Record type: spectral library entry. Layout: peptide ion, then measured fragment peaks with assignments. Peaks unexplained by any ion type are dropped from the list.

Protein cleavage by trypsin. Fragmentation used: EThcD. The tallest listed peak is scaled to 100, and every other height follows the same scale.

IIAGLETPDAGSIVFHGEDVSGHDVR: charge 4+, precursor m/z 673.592
{159.100, 21} z1
{227.176, 26} b2
{258.169, 23} z2
{372.261, 15} c4
{485.345, 25} c5
{527.738, 15} z10(2+)
{596.268, 16} z11(2+)
{614.388, 27} c6
{654.303, 16} z6
{669.332, 19} prec-17(4+)
{719.336, 14} z13(2+)
{742.014, 25} y21(3+)
{775.881, 27} z14(2+)
{798.717, 23} y23(3+)
{812.489, 19} c8
{819.397, 23} z15(2+)
{819.946, 34} c16(2+)
{822.396, 46} y24(3+)
{848.458, 73} c17(2+)
{854.749, 26} z25(3+)
{868.405, 47} z8
{912.978, 83} c18(2+)
{927.520, 15} c9
{940.935, 22} z18(2+)
{970.490, 36} c19(2+)
{997.447, 49} z9
{1020.026, 21} c20(2+)
{1039.986, 30} z20(2+)
{1040.489, 63} z20(2+) 13C
{1054.464, 22} z10
{1092.051, 42} c22(2+)
{1104.507, 50} z21(2+)
{1142.604, 18} c12
{1160.582, 62} c23(2+)
{1161.078, 100} c23(2+) 13C
{1189.560, 21} z23(2+)
{1197.567, 20} y23(2+)
{1225.078, 25} z24(2+)
{1267.628, 49} c25(2+)
How sure: 0.99

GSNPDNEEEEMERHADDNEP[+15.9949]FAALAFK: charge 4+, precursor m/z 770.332
{488.210, 37} c5
{533.320, 29} z5
{602.252, 45} c6
{731.293, 22} c7
{765.827, 23} prec-18(4+)
{766.076, 31} prec-17(4+)
{766.325, 54} prec-17(4+) 13C
{773.357, 26} z14(2+)
{773.859, 30} z14(2+) 13C
{836.337, 58} c14(2+)
{851.408, 63} z15(2+)
{859.415, 18} y15(2+)
{860.337, 59} c8
{871.854, 27} c15(2+)
{915.929, 34} z16(2+)
{929.368, 100} c16(2+)
{940.739, 25} y24(3+)
{973.413, 71} z25(3+)
{981.449, 17} z17(2+)
{981.951, 34} z17(2+) 13C
{983.744, 36} c26(3+)
{986.881, 39} c17(2+)
{989.379, 62} c9
{993.514, 54} z9
{1043.902, 90} c18(2+)
{1045.971, 67} z18(2+)
{1053.979, 27} y18(2+)
{1110.491, 68} z19(2+)
{1118.421, 21} c10
{1175.013, 24} z20(2+)
{1175.514, 38} z20(2+) 13C
{1222.583, 40} z11
{1239.534, 46} z21(2+)
{1249.460, 34} c11
{1273.999, 58} c22(2+)
{1296.555, 55} z22(2+)
{1309.518, 33} c23(2+)
{1354.067, 15} z23(2+)
{1366.060, 28} c24(2+)
{1378.503, 34} c12
{1401.578, 32} c25(2+)
{1408.648, 35} z13
{1475.108, 42} c26(2+)
How sure: 0.99

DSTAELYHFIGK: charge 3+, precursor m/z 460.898
{171.112, 10} IG internal
{175.071, 12} a2
{203.066, 39} b2
{286.102, 17} b3-18
{357.139, 14} b4-18
{375.150, 11} b4
{392.177, 10} c4
{448.268, 23} z4
{454.894, 84} prec-18(3+)
{464.286, 30} y4
{503.771, 21} y8(2+)
{504.194, 7} b5
{521.219, 24} c5
{539.289, 42} y9(2+)
{581.803, 15} z10(2+)
{585.326, 21} z5
{589.813, 100} y10(2+)
{597.791, 9} c10(2+)
{601.342, 6} y5
{625.318, 26} z11(2+)
{634.303, 11} c6
{797.366, 21} c7
{861.472, 27} z7
{934.426, 27} c8
{990.516, 36} z8
{1061.548, 12} z9
{1081.493, 27} c9
{1194.572, 7} c10
{1251.597, 24} c11
How sure: 0.99